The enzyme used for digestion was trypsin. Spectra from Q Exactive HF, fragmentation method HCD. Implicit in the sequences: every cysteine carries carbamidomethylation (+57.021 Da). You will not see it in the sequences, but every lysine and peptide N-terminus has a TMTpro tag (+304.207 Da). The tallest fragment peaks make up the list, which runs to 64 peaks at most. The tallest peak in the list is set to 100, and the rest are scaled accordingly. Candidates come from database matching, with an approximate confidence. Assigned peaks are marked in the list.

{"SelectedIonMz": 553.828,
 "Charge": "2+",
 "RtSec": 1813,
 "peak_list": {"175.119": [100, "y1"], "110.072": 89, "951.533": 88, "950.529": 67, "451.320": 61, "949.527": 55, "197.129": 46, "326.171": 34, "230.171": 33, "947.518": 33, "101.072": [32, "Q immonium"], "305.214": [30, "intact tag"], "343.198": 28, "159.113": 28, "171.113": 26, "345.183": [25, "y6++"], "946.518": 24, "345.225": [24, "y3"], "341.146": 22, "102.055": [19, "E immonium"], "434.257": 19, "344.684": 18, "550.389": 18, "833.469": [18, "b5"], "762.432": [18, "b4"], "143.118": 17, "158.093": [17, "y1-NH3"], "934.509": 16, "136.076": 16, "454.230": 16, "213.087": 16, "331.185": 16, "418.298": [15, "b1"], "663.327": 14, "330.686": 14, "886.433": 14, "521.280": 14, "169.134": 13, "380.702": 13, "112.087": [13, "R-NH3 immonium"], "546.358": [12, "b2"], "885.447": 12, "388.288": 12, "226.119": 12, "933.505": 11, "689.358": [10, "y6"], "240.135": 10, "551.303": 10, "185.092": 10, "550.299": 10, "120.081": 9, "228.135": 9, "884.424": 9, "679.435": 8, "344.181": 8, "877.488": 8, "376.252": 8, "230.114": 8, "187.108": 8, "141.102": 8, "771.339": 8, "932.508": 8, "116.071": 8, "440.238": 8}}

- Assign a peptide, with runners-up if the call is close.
  LQSEAVR (prob. 90%)
Likely also present: EDNIISEDHQR (3+, m/z 553.95): y3 = 440.238 | b3 = 663.327 | y6 = 771.339 | y7 = 884.424